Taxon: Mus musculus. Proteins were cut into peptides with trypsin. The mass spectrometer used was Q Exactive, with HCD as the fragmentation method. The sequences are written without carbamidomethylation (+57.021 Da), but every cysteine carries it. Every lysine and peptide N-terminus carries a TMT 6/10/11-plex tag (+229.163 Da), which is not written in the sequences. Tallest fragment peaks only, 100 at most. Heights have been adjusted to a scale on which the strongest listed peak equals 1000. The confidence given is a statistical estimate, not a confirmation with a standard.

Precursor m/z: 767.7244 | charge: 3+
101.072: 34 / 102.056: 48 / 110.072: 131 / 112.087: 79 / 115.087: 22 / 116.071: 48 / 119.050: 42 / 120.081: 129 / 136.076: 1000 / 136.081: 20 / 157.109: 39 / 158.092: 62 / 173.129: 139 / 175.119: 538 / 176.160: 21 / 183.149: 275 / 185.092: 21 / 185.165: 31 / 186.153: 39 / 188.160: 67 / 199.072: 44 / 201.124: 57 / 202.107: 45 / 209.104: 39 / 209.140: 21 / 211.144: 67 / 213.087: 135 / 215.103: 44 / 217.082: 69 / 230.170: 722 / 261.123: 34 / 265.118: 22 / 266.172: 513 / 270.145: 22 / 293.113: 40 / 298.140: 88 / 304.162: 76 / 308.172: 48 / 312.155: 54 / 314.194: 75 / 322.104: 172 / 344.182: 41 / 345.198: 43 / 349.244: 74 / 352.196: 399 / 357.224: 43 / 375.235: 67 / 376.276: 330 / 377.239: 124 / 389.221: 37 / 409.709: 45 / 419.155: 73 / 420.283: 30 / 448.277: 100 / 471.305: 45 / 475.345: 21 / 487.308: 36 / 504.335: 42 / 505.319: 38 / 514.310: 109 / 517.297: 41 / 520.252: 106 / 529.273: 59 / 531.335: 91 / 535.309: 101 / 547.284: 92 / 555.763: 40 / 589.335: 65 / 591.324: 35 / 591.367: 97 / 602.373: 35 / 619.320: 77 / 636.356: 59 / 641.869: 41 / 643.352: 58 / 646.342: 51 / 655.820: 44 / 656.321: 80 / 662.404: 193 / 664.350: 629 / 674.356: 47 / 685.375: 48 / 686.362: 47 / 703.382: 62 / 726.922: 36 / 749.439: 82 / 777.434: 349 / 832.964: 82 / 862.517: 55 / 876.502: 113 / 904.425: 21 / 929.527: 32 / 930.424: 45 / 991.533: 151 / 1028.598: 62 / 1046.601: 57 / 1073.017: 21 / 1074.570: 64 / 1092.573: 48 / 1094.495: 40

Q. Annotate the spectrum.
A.
102.056  imm E
112.087  imm R-17
120.081  imm F
136.076  imm Y
230.170  intact tag
349.244  a1
352.196  y7(2+)
357.224  int(SIR)
377.239  b1
409.709  y8(2+)
420.283  a2
448.277  b2
517.297  b3-18
531.335  y5
535.309  b3
555.763  y10(2+)
636.356  a4
646.342  y6
655.820  y12(2+)
664.350  b4
685.375  y7-18
703.382  y7
749.439  a5
777.434  b5
876.502  b6
930.424  y9-17
991.533  b7
1074.570  b8-18
1092.573  b8

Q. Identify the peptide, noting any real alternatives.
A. {"FASEIVDTVYEDGDSIRVG": "fairly high"}

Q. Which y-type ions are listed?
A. y5, y6, y7, y8, y10 and y12.

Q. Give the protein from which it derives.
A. Collagen alpha-3(VI) chain (Col6a3, E9PWQ3), residues 1658 to 1676.